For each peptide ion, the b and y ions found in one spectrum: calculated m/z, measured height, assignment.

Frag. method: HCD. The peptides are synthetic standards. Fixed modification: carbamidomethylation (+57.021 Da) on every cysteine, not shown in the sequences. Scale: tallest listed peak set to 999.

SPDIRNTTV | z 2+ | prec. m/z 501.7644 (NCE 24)
118.09 199 y1
185.09 228 b2
219.13 319 y2
300.12 248 b3
320.18 25 y3
342.18 37 b6++
392.70 207 b7++
409.72 26 y7++
413.20 110 b4
434.22 753 y4
443.22 881 b8++
458.25 999 y8++
569.30 81 b5
590.33 321 y5
683.35 80 b6
703.41 221 y6
784.39 356 b7
818.44 675 y7
885.44 352 b8
915.49 60 y8

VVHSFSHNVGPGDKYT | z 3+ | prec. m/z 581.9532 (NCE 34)
120.07 200 y1
199.14 254 b2
283.13 414 y2
336.20 697 b3
340.67 140 y6++
369.18 15 y7++
397.70 558 b7++
411.22 186 y3
423.24 125 b4
454.72 999 b8++
475.73 20 y9++
504.26 129 b9++
526.25 36 y4
532.77 136 b10++
544.26 68 y10++
570.30 58 b5
583.27 64 y5
587.78 27 y11++
609.80 36 b12++
657.34 154 b6
667.32 78 b13++
680.33 287 y6
704.83 146 y13++
731.37 23 b14++
737.35 477 y7
773.36 75 y14++
794.39 85 b7
836.41 98 y8
908.44 111 b8
950.46 52 y9
1007.51 60 b9
1064.53 59 b10
1087.52 17 y10
1174.55 22 y11
1333.63 19 b13

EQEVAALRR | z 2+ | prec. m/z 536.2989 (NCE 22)
175.12 295 y1
258.11 82 b2
331.22 32 y2
343.23 313 y6++
387.15 58 b3
407.75 78 y7++
471.78 999 y8++
515.34 23 y4
586.38 71 y5
685.45 61 y6
814.49 32 y7
897.48 175 b8

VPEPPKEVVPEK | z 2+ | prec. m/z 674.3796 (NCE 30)
147.11 532 y1
197.13 103 b2
326.17 184 b3
373.21 483 y3
511.80 999 y9++
624.85 476 y11++
876.48 125 b8
925.54 101 y8
975.55 380 b9
1022.59 347 y9
1151.63 47 y10

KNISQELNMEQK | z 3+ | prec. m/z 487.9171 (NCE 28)
147.11 101 y1
243.15 19 b2
268.13 12 y4++
275.17 160 y2
286.16 12 b5++
325.15 36 y5++
350.68 88 b6++
356.23 240 b3
381.69 36 y6++
404.21 134 y3
443.26 113 b4
535.25 304 y4
571.32 290 b5
649.30 999 y5
700.36 769 b6
762.38 262 y6
813.45 83 b7
891.42 106 y7
927.49 39 b8

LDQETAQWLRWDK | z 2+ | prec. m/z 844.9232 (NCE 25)
147.11 135 y1
229.12 12 b2
262.14 98 y2
357.18 81 b3
448.22 136 y3
486.22 85 b4
587.27 50 b5
602.32 52 y9++
604.32 224 y4
621.32 42 b10++
658.30 80 b6
666.84 42 y10++
717.40 119 y5
730.87 999 y11++
771.87 74 b12++
786.36 62 b7
788.38 179 y12++
903.48 228 y6
972.44 50 b8
1031.54 158 y7
1085.53 68 b9
1102.58 131 y8
1203.63 176 y9
1241.63 121 b10
1332.67 77 y10
1427.71 47 b11
1542.73 79 b12

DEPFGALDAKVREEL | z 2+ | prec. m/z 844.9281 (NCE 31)
132.10 5 y1
245.08 150 b2
261.14 2 y2
342.13 101 b3
422.75 7 y7++
480.26 9 y8++
489.20 15 b4
536.80 18 y9++
546.22 38 b5
546.29 91 y4
572.32 22 y10++
600.83 135 y11++
617.26 74 b6
645.36 97 y5
650.34 7 b12++
674.37 75 y12++
722.89 999 y13++
730.34 21 b7
773.45 72 y6
779.38 44 b14++
787.41 54 y14++
844.49 185 y7
916.40 8 b9
959.52 196 y8
1044.50 3 b10
1072.60 159 y9
1143.64 75 y10
1200.66 192 y11
1347.73 70 y12
1444.78 44 y13

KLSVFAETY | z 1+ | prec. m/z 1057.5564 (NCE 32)
182.08 148 y1
242.19 197 b2
283.13 252 y2
329.22 205 b3
412.17 65 y3
428.29 692 b4
483.21 68 y4
575.36 645 b5
630.28 78 y5
646.39 739 b6
775.43 999 b7
876.48 599 b8

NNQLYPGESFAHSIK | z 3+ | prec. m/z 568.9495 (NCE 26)
147.11 67 y1
229.09 137 b2
347.23 32 y3
351.70 22 y6++
357.15 130 b3
395.22 43 y7++
470.24 81 b4
488.25 32 y9++
536.77 999 y10++
555.32 65 y5
618.31 488 y11++
633.30 40 b5
674.85 130 y12++
702.39 41 y6
738.88 59 y13++
787.37 21 b7
789.43 86 y7
918.47 22 y8
975.49 62 y9
1072.54 248 y10
1235.61 26 y11

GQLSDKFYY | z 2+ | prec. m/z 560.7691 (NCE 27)
182.08 648 y1
186.09 999 b2
299.17 132 b3
315.17 3 b6++
345.14 147 y2
386.20 26 b4
388.70 4 b7++
411.69 4 y6++
468.23 20 y7++
470.23 8 b8++
492.21 14 y3
501.23 19 b5
532.26 6 y8++
620.31 47 y4
629.33 38 b6
735.33 76 y5
776.39 205 b7
822.37 347 y6
935.45 327 y7
939.46 192 b8

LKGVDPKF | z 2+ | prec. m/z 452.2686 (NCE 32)
166.09 111 y1
242.19 175 b2
257.16 3 b5++
294.18 217 y2
299.21 22 b3
369.73 4 b7++
391.23 999 y3
395.73 72 y7++
398.28 33 b4
506.26 41 y4
513.30 376 b5
605.33 7 y5
610.36 13 b6
662.35 339 y6
738.45 19 b7
790.45 69 y7

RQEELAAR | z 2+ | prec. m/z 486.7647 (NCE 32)
175.12 999 y1
430.28 215 y4
543.25 339 b4
559.32 230 y5
656.34 215 b5
688.36 154 y6
727.37 386 b6
798.41 261 b7
816.42 430 y7